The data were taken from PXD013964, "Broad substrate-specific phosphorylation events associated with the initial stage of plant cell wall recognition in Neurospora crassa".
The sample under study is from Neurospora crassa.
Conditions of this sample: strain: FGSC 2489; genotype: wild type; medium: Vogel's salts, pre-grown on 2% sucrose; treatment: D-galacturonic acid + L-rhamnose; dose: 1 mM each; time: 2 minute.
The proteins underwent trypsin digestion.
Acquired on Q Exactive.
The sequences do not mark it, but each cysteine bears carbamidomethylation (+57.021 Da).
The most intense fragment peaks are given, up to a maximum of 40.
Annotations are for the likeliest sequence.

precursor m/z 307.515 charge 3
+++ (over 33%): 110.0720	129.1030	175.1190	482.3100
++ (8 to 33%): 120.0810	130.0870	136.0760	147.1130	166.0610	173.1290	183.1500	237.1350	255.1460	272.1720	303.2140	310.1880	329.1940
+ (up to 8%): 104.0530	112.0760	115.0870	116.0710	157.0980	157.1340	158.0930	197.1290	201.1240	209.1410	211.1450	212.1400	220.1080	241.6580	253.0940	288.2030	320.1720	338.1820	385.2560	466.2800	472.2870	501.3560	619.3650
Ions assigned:
* 175.12 = y1
* 272.17 = y2
* 385.26 = y3
* 482.31 = y4
* 241.66 = y4++
* 619.37 = y5
* 310.19 = y5++
* 158.09 = y1-NH3
* 255.15 = y2-NH3
* 173.13 = int(TV-CO)
* 183.15 = int(PL-CO)
* 201.12 = int(TV)
* 209.14 = int(VH-CO)
* 211.15 = int(PL)
* 237.14 = int(VH)
* 320.17 = int(TVH-H2O)
* 338.18 = int(TVH)
* 110.07 = imm(H)
Top hit: TTVHPLPR, probability 0.99
Formula: C41H69N13O11
Explained intensity: 62%
Backbone bonds with an ion: 5 of 7
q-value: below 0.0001
Source protein: Serine/threonine-protein phosphatase 2A 56 kDa regulatory subunit (NCU03786, Q7S7P2)
Residues: 619-626
Observed mass: 919.523 Da